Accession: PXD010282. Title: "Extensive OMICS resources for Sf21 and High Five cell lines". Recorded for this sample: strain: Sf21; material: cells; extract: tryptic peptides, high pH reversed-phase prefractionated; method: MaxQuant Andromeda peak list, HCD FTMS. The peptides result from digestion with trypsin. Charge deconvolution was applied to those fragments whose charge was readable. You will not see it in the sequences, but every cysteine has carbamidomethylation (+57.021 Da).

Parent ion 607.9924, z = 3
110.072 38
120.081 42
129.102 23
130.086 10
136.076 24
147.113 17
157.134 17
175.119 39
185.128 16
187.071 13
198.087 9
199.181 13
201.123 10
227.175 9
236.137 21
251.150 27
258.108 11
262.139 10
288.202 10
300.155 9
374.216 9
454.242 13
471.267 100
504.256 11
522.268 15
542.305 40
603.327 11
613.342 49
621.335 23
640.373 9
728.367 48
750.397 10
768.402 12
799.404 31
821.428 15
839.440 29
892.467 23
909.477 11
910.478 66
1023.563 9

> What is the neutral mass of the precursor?
In daltons, 1820.955, from (m/z − 1.00728) × 3.

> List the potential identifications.
EAALHVFAALADAAPAQR (0.99)

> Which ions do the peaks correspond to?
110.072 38 imm(H)
120.081 42 imm(F)
129.102 23 ?
130.086 10 ?
136.076 24 ?
147.113 17 ?
157.134 17 int. AL-CO
175.119 39 y1
185.128 16 int. AL
187.071 13 int. AD
198.087 9 ?
199.181 13 ?
201.123 10 ?
227.175 9 ?
236.137 21 y4++
251.150 27 int. LH
258.108 11 int. ADA
262.139 10 ?
288.202 10 ?
300.155 9 int. LAD
374.216 9 y3
454.242 13 y4-NH3
471.267 100 y4
504.256 11 b5-H2O
522.268 15 b5
542.305 40 y5
603.327 11 b6-H2O
613.342 49 y6
621.335 23 b6
640.373 9 ?
728.367 48 y7
750.397 10 b7-H2O
768.402 12 b7
799.404 31 y8
821.428 15 b8-H2O
839.440 29 b8
892.467 23 b9-H2O
909.477 11 ?
910.478 66 b9
1023.563 9 b10

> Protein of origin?
Importin-13 isoform X1 (LOC118282456, A0A9R0E1Q5, Spodoptera frugiperda), residues 467 to 484 (shared; other genes: 2).

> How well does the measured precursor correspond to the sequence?
Referenced to the computed m/z of 607.9917, the error is +1.1 ppm.

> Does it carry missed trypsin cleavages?
It has none.